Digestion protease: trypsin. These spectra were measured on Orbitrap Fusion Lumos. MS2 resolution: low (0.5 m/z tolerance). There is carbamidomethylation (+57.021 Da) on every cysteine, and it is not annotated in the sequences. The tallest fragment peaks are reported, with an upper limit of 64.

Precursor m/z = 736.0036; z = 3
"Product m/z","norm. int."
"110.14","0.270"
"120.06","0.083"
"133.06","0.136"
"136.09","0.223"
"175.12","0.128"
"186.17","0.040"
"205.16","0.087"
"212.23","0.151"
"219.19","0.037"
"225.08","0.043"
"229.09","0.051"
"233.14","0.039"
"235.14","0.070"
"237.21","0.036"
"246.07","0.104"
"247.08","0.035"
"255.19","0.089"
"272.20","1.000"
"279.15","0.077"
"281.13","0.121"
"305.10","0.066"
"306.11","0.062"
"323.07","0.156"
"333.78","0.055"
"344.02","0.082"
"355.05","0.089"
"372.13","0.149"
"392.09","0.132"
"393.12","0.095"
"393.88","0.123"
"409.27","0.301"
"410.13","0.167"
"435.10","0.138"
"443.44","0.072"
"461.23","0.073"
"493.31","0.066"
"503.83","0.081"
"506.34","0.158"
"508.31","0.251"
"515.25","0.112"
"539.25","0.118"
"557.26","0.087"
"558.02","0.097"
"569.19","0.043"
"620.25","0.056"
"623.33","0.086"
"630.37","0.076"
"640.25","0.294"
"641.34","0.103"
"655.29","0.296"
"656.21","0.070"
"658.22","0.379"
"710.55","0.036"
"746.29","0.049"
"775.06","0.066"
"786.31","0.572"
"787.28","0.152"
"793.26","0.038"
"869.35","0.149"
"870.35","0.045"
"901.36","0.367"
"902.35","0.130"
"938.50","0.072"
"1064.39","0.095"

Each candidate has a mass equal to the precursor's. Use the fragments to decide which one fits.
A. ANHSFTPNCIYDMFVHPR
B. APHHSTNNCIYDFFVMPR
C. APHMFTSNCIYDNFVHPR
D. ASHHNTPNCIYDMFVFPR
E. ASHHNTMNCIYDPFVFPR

A (ANHSFTPNCIYDMFVHPR).

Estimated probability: 0.99
Explained peaks: 175.12 = y(1), 272.20 = y(2), 409.27 = y(3), 205.16 = y(3)(2+), 508.31 = y(4), 655.29 = y(5), 786.31 = y(6), 393.88 = y(6)(2+), 901.36 = y(7), 1064.39 = y(8), 775.06 = y(12)(2+), 186.17 = b(2), 323.07 = b(3), 557.26 = b(5), 279.15 = b(5)(2+), 658.22 = b(6), 869.35 = b(8), 435.10 = b(8)(2+), 515.25 = b(9)(2+), 305.10 = b(3)-H2O, 539.25 = b(5)-H2O, 640.25 = b(6)-H2O, 506.34 = b(9)-H2O(2+), 392.09 = b(4)-H2O or y(3)-NH3, 110.14 = Imm-H, 120.06 = Imm-F, 136.09 = Imm-Y, 641.34 = b(6)-H2O iso1, 656.21 = y(5) iso1, 787.28 = y(6) iso1, 870.35 = b(8) iso1, 902.35 = y(7) iso1